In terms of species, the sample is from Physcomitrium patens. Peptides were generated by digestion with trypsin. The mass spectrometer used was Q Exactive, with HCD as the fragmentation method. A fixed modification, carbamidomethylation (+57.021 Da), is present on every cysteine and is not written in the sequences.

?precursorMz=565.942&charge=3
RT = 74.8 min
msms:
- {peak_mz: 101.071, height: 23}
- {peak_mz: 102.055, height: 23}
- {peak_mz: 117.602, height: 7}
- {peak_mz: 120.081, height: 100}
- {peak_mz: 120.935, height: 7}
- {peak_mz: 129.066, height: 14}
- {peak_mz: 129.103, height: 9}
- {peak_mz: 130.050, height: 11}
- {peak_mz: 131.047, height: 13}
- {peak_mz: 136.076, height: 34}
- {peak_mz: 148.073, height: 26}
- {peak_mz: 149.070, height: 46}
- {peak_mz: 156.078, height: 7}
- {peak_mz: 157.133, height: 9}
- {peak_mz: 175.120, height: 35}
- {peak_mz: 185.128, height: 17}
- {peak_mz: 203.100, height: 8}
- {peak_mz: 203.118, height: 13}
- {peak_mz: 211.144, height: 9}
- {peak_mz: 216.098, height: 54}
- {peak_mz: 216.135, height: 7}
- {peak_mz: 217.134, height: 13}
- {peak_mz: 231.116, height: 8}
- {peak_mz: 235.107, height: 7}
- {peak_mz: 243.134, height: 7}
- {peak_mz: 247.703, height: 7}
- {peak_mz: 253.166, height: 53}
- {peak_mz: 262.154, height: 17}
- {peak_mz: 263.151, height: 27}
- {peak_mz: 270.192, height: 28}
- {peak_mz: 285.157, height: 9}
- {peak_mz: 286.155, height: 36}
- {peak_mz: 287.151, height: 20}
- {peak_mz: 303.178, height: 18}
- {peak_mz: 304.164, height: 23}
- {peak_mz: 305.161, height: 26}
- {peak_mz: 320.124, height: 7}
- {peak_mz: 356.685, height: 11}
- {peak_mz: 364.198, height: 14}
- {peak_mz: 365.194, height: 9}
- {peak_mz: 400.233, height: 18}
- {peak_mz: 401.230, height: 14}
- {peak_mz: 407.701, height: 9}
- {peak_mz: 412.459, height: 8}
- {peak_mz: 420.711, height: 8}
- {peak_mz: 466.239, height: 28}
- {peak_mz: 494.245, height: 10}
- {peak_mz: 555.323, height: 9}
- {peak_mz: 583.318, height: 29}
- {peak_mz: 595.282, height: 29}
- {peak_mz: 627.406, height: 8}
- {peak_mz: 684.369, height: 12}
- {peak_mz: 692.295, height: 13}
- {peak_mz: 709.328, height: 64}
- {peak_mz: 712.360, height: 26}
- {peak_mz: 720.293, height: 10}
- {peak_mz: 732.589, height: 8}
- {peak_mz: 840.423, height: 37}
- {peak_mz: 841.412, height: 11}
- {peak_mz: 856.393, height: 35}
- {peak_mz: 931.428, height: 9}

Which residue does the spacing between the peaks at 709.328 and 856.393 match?
The step is 147.065; phenylalanine (F) has residue mass 147.068 and matches it.

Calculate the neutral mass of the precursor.
(m/z − 1.00728) × 3 = 1694.804 Da.

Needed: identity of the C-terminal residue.
Arginine, R.

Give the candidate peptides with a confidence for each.
IRPSEEQFNEYQR 0.99

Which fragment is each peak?
175.120 is y1 +R, 303.178 is y2 +Q, 466.239 is y3 +Y, 595.282 is y4 +E, 709.328 is y5 +N, 856.393 is y6 +F, 270.192 is b2 +IR, 583.318 is b5 +PSE, 712.360 is b6 +E, 356.685 is b6^2, 840.423 is b7 +Q, 420.711 is b7^2, 494.245 is b8^2 +F, 286.155 is y2-NH3, 692.295 is y5-NH3, 253.166 is b2-NH3, 555.323 is a5, 684.369 is a6, 101.071 is imm Q, 102.055 is imm E, 120.081 is imm F, 136.076 is imm Y

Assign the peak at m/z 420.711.
The signal at m/z 420.711 is annotated b7^2: the first 7 residues (IRPSEEQ), charge 2+.

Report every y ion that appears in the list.
y1, y2, y3, y4, y5 and y6.

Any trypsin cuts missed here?
None were missed.